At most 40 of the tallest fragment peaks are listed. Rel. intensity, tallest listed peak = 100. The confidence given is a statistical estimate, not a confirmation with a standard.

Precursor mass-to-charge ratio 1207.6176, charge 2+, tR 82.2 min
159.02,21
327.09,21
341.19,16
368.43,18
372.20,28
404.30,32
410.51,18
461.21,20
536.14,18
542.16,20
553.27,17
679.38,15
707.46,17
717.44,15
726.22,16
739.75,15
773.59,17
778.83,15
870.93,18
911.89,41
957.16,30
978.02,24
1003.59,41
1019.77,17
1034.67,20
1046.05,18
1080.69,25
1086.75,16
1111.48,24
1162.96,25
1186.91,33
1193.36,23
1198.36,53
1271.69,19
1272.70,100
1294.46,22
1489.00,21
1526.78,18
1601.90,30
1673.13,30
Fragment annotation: 159.02 is imm(W); 372.20 is b3; 404.30 is y3; 1003.59 is y10; 1198.36 is prec-H2O²⁺; 1272.70 is y13; 1601.90 is y16
Best candidate: GQWIGSIALSEPTAGSDLAGVQTR (prob. 90%)
Chemical formula: C104H168N30O36 | Mass error: -1.3 ppm | Cleavages seen: 5 of 23 | Observed mass: 2413.221 Da

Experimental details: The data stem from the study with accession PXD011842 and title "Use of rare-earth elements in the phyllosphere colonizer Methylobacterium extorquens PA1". Material from Methylorubrum extorquens PA1 was analysed. Sample conditions: strain: PA1; material: bacterial cells. Proteolysis: trypsin. Note that the data were acquired on Orbitrap Fusion with HCD fragmentation. Fragment m/z values are accurate only to about 0.5.